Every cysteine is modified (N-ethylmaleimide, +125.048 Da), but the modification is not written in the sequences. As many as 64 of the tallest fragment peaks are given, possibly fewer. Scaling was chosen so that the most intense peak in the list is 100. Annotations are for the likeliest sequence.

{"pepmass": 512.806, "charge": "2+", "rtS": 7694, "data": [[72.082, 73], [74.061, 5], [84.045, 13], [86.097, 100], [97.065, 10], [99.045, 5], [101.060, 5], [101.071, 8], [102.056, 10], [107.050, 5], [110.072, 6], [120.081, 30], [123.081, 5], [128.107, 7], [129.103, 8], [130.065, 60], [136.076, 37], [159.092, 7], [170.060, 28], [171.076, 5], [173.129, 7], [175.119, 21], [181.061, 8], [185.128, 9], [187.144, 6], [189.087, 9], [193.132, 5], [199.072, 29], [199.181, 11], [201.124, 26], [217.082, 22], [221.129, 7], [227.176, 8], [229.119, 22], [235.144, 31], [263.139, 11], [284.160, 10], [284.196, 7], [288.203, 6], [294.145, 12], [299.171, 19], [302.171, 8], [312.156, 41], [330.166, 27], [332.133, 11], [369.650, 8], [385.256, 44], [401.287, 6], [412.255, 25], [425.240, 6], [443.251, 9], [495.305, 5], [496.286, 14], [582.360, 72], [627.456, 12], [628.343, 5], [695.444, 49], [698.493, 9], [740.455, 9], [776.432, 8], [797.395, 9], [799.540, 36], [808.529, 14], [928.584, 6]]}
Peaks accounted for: Imm-E-H2O (84.045) | Imm-L/I (86.097) | Imm-E (102.056) | a2 (173.129) | y1 (185.128) | b2 (201.124) | y5 2+ (235.144) | internal LLG (284.196) | a3 (302.171) | b3-H2O (312.156) | b3 (330.166) | y4 (412.255) | b4-H2O (425.240) | b4 (443.251) | y6 (582.360) | y7 (695.444)
Possible peptides:
* ISELLGGLGR[Label:13C(6)15N(4)] - 0.98
Modifications: a heavy SILAC label on R10
Monoisotopic mass: 1023.5952 Da
Protein's organism: Drosophila melanogaster

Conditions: The sample comes from Drosophila melanogaster. Sample conditions: strain: S2R+; material: cells; silac mix: Hakai knockdown (heavy) vs lacZ control knockdown (light), forward. The peptides come from proteins digested with trypsin. Instrument: Q Exactive Plus, HCD.